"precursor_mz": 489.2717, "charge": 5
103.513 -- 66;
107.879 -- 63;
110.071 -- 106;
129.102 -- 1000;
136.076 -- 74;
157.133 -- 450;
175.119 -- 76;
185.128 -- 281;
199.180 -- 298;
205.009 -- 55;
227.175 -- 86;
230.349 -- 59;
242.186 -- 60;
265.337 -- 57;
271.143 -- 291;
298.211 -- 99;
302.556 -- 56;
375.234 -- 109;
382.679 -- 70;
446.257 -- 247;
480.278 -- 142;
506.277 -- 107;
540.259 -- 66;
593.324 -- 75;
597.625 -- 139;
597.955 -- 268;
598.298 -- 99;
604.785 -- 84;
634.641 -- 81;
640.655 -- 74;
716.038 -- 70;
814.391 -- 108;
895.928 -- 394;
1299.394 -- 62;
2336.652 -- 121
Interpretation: IALLLKPDKEIEHQGNHMTVR (highly likely)
Chemical formula: C107H180N32O31S
Calculated mass: 2441.3213 Da
Bond coverage: 9 of 20
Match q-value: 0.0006
Precursor neutral mass: 2441.322 Da
Stretches of unproven order: I1-A2, L4-K6, P7-I11, H13-Q14, G15-H17, T19-V20
Peak identities: [(157.133, "a2"), (895.928, "y15^2"), (185.128, "b2"), (597.955, "y15^3 13C"), (597.625, "y15^3"), (375.234, "y3"), (814.391, "y7"), (506.277, "y4"), (110.071, "imm. H"), (298.211, "b3"), (604.785, "y10^2"), (175.119, "y1"), (540.259, "y9^2")]

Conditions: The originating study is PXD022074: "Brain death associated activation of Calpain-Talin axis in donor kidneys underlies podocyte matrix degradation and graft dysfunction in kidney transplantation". Taxon: Homo sapiens. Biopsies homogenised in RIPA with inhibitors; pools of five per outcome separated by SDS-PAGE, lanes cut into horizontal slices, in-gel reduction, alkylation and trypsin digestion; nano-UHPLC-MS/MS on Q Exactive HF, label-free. Conditions of this sample: run type: fraction series; material: kidney cortex biopsy, pooled; fraction: gel slice 22. Protein digestion was performed with trypsin. Measured on Q Exactive HF.